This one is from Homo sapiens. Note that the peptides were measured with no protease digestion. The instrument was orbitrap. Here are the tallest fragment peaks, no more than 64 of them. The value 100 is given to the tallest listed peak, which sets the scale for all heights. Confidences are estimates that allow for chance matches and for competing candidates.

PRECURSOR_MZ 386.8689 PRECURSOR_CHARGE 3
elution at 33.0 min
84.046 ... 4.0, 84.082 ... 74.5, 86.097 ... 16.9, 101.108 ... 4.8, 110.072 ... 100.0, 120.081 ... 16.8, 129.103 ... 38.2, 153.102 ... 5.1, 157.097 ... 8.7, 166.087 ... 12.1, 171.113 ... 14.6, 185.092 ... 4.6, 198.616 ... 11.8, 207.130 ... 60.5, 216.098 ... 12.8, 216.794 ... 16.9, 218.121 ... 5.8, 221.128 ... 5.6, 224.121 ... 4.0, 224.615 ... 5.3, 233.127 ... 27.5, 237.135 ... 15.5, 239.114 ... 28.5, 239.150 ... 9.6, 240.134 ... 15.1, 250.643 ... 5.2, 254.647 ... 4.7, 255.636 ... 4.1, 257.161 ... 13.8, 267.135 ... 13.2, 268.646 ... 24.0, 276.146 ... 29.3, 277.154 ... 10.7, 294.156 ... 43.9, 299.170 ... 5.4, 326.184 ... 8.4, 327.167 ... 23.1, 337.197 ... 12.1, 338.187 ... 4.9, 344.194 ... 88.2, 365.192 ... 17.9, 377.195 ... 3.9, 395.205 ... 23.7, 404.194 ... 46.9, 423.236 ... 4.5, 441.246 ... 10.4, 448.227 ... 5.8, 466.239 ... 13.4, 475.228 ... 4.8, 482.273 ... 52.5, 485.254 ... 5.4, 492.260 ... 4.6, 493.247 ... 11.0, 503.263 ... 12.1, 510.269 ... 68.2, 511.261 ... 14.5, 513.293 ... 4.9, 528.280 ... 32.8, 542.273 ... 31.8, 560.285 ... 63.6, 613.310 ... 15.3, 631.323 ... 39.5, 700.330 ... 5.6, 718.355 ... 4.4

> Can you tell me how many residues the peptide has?
Peptide length = 11 residues.

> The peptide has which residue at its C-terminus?
That is phenylalanine (F).

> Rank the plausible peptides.
* KQSPSAGVHTF, almost certain

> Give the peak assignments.
166.087 [y1]; 267.135 [y2]; 404.194 [y3]; 503.263 [y4]; 560.285 [y5]; 631.323 [y6]; 718.355 [y7]; 257.161 [b2]; 344.194 [b3]; 441.246 [b4]; 221.128 [b4++]; 528.280 [b5]; 485.254 [y4-H2O]; 542.273 [y5-H2O]; 613.310 [y6-H2O]; 239.150 [b2-H2O]; 240.134 [b2-NH3]; 326.184 [b3-H2O]; 327.167 [b3-NH3]; 423.236 [b4-H2O]; 510.269 [b5-H2O]; 255.636 [b5-H2O++]; 101.108 [a1]; 129.103 [int(GV-CO)]; 157.097 [int(GV)]; 185.092 [int(SP)]; 216.098 [int(QS)]; 237.135 [int(VH)]; 239.114 [int(HT)]; 294.156 [int(GVH)]; 365.192 [int(AGVH)]; 395.205 [int(GVHT)]; 84.046 [immonium Q-NH3]; 84.082 [immonium K-NH3]; 110.072 [immonium H]; 120.081 [immonium F]

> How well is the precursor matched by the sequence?
The calculated value is m/z 386.8683, and the resulting error is +1.7 ppm.

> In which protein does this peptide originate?
WD and tetratricopeptide repeats protein 1 (WDTC1, Q8N5D0), residues 225 to 235.

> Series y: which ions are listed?
y1, y2, y3, y4, y5, y6 and y7.